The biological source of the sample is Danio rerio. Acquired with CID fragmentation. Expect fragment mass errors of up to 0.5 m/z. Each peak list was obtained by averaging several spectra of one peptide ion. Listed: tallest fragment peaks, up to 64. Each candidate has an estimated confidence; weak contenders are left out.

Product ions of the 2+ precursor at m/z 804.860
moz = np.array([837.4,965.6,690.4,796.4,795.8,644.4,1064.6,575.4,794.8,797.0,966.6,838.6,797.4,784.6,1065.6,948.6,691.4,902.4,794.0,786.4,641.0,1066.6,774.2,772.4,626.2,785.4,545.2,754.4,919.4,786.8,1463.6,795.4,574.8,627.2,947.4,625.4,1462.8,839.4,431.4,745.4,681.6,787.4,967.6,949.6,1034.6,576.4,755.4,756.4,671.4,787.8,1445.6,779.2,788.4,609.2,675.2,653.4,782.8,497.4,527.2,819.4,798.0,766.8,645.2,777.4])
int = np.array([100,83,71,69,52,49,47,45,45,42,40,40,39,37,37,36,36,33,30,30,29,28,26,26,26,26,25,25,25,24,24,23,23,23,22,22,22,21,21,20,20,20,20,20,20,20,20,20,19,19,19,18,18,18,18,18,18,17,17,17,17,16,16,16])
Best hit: DDEGQVQFDGSGQVK
Match probability: 99%
Other candidates: none found
Theoretical neutral mass: 1607.7063 Da; Matched intensity: 46%; Backbone bonds with an ion: 8 of 14; Protein match: Major vault protein (mvp, Q6P3L0); Residues whose order the peaks leave open: D1-E3, G4-Q5, G10-S11, G12-V14
Fragment annotation: 431.4 -> y4; 575.4 -> y6; 690.4 -> y7; 837.4 -> y8; 965.6 -> y9; 1064.6 -> y10; 625.4 -> y12^2+; 545.2 -> b5; 644.4 -> b6; 772.4 -> b7; 919.4 -> b8; 1034.6 -> b9; 1462.8 -> b14; 527.2 -> b5-18; 754.4 -> b7-18; 902.4 -> b8-17; 1445.6 -> b14-17; 795.8 -> prec-18^2+; 576.4 -> y6 13C; 691.4 -> y7 13C; 838.6 -> y8 13C; 966.6 -> y9 13C; 1065.6 -> y10 13C